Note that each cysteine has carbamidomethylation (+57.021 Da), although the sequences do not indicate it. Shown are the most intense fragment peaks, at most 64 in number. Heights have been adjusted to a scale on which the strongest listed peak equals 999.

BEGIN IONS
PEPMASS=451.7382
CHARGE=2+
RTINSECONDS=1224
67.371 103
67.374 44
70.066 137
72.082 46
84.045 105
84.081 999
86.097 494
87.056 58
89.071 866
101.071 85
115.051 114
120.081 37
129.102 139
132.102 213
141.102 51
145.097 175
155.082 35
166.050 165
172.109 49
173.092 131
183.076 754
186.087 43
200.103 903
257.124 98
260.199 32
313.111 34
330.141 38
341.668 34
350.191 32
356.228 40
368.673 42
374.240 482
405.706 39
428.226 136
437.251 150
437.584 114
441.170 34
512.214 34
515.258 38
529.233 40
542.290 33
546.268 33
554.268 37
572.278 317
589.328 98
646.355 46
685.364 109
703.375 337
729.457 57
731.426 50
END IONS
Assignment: AQGSGQK(+114.04)L
Certainty: 0.95
Chemical formula: C36H63N13O14 | Precursor mass error: +0.1 ppm | Intensity explained: 49% | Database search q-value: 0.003 | Source protein: Hexokinase-3 (Hk3, Q3TRM8) | Observed mass: 901.462 Da | Termini: one end was not made by the enzyme
Assignments: 132.102 [y1]; 374.240 [y2]; 646.355 [y5]; 703.375 [y6]; 200.103 [b2]; 257.124 [b3]; 529.233 [b6]; 356.228 [y2-H2O]; 542.290 [y4-NH3]; 685.364 [y6-H2O]; 183.076 [b2-NH3]; 512.214 [b6-NH3]; 172.109 [a2]; 186.087 [internal-QG]; 330.141 [internal-QGSG]; 428.226 [internal-GQK(+114.04)]; 515.258 [internal-SGQK(+114.04)]; 84.045 [Imm-Q-NH3]; 86.097 [Imm-L/I]; 101.071 [Imm-Q]

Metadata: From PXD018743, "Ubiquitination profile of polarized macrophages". The sample material stems from Mus musculus. Sample details: material: macrophages; treatment: vehicle (PBS); extract: K-ε-GG ubiquitin remnant peptide enrichment. Digestion of the proteins employed trypsin. The peptide ions were fragmented by HCD; the mass spectrometer was Q Exactive.